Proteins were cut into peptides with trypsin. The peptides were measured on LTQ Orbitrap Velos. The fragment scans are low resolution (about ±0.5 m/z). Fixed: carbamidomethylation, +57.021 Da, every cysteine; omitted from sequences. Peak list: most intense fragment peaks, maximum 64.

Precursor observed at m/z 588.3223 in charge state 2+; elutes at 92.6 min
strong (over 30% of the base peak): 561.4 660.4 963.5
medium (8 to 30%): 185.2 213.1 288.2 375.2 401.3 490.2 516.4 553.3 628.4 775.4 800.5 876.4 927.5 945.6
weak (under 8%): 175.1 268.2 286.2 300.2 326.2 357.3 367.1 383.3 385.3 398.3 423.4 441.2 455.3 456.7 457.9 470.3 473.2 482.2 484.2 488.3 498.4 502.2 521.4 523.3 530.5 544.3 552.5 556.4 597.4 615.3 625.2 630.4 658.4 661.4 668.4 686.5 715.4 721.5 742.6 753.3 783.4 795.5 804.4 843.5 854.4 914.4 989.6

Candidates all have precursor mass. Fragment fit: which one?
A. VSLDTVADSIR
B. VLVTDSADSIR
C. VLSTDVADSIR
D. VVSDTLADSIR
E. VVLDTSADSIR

Select C (VLSTDVADSIR). The counts of b and y ions that match are 12 for A, 10 for B, 16 for C, 11 for D and 7 for E.

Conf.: 0.99
Explained peaks: y1 (175.1); y2 (288.2); y3 (375.2); y4 (490.2); y5 (561.4); y6 (660.4); y7 (775.4); y8 (876.4); y9 (963.5); b2 (213.1); b3 (300.2); b4 (401.3); b5 (516.4); b6 (615.3); b7 (686.5); y3-18 (357.3); y5-17 (544.3); y9-18 (945.6); b4-18 (383.3); b5-18 (498.4); b6-18 (597.4); b7-18 (668.4); b8-18 (783.4); a2 (185.2); a5 (488.3); a7 (658.4); y6 isotope (661.4)